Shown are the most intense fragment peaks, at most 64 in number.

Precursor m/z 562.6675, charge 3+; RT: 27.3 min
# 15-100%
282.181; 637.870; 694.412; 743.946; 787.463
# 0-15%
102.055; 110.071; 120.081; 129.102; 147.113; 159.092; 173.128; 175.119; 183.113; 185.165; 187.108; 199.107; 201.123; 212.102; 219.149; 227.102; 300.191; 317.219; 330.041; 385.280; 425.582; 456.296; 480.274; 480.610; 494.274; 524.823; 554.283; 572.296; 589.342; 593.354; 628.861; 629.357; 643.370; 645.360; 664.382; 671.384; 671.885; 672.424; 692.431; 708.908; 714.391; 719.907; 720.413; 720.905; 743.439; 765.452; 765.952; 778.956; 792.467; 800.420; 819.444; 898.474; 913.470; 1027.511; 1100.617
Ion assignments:
ion	m/z
imm E	102.055
a2	129.102
y1	147.113
y3-NH3	300.191
y3	317.219
y6	672.424
y12++	708.908
y13++	765.452
y13++ iso1	765.952
b8-NH3	898.474
Peptide: GVIKKMEEVEIIGIK (favoured, 80%); GIVKKMEEVEIIGIK (outside chance, 10%)
More than one sequence is compatible with the scan.

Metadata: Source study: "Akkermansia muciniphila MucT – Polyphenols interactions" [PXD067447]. The sample derives from Akkermansia muciniphila ATCC BAA-835. Conditions of this sample: strain: MucT (ATCC BAA-835); material: cells; medium: basal medium; treatment: vehicle control; time: 21 h. Proteins were proteolysed with trypsin. MS/MS on Orbitrap Exploris 480, fragmentation by HCD.